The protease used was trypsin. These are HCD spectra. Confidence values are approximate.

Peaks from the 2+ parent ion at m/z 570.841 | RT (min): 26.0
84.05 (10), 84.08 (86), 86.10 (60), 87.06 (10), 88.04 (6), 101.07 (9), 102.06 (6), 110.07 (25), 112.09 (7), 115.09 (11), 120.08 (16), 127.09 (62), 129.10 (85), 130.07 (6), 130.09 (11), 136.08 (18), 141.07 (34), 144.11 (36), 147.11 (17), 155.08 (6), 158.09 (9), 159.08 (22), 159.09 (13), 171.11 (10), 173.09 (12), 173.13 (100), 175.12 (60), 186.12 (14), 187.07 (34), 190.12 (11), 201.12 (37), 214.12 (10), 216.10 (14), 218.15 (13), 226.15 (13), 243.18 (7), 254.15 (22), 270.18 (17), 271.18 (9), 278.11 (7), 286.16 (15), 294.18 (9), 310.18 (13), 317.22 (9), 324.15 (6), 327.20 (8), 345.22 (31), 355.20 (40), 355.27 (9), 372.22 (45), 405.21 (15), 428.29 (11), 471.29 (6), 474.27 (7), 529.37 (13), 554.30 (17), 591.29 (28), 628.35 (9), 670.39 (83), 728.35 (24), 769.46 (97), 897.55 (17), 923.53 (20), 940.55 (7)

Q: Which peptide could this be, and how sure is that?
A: (+43.01)-SLKVVPEGIR (confidence 0.98)

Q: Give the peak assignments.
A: E-H2O immonium (84.05) | K-NH3 immonium (84.08) | L/I immonium (86.10) | E immonium (102.06) | R-NH3 immonium (112.09) | y1-NH3 (158.09) | y1 (175.12) | y2-NH3 (271.18) | y5^2 (286.16) | y3 (345.22) | b3-NH3 (355.20) | b3 (372.22) | b4 (471.29) | y4 (474.27) | y5-NH3 (554.30) | y6 (670.39) | y7 (769.46) | y8 (897.55)

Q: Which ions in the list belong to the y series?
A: y1, y3, y4, y5, y6, y7 and y8.

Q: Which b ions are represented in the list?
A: b3 and b4.

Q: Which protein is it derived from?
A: Complement C3 (C3, P01024), residues 928 to 937.